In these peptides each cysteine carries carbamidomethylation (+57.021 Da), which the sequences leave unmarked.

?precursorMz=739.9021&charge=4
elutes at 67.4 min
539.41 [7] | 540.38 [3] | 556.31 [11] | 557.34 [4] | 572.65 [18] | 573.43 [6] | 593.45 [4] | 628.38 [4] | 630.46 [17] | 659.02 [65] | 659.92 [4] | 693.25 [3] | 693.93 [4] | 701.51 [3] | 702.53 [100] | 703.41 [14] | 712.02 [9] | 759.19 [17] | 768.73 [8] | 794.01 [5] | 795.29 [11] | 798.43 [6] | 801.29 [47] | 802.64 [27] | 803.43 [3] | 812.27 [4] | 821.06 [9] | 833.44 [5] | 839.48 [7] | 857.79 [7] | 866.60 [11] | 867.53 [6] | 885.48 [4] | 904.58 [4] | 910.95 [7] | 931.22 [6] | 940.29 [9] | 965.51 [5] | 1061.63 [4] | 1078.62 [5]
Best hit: LLSQNPPSQIFQSLSGN(deam)GRPLQPLAHR, 90%
PTMs: deamidation on N17
Chemical formula: C130H210N40O39
Monoisotopic mass: 2955.5679 Da
Mass error: +3.9 ppm
Cleavages seen: 10 of 26
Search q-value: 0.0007
Precursor neutral mass: 2955.579 Da
Ion assignments:
539.41 [7] n/a | 540.38 [3] n/a | 556.31 [11] b5+ | 557.34 [4] b5+ 13C | 572.65 [18] n/a | 573.43 [6] n/a | 593.45 [4] y5+ | 628.38 [4] n/a | 630.46 [17] y11++ | 659.02 [65] y12++ | 659.92 [4] n/a | 693.25 [3] n/a | 693.93 [4] n/a | 701.51 [3] n/a | 702.53 [100] y13++ | 703.41 [14] n/a | 712.02 [9] b13-H2O++ | 759.19 [17] y14++ | 768.73 [8] b14-H2O++ or y21+++ | 794.01 [5] n/a | 795.29 [11] n/a | 798.43 [6] n/a | 801.29 [47] y22+++ | 802.64 [27] y15++ | 803.43 [3] n/a | 812.27 [4] n/a | 821.06 [9] b15++ | 833.44 [5] n/a | 839.48 [7] n/a | 857.79 [7] n/a | 866.60 [11] y16++ | 867.53 [6] n/a | 885.48 [4] n/a | 904.58 [4] n/a | 910.95 [7] n/a | 931.22 [6] n/a | 940.29 [9] y17++ | 965.51 [5] b9+ | 1061.63 [4] n/a | 1078.62 [5] b10+

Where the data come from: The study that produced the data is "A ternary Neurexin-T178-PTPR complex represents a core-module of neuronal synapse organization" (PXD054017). The study covers Mus musculus and Rattus norvegicus. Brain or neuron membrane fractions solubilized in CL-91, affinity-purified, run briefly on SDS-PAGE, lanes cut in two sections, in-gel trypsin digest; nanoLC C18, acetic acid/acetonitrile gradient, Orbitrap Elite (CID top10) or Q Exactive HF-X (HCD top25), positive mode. Sample details: material: brain membrane fraction; treatment: affinity purification with anti-NRX1-3; method: Orbitrap Elite, CID top10. Enzyme used for proteolysis: trypsin. Fragmentation was carried out by CID. Expect fragment mass errors of up to 0.5 m/z.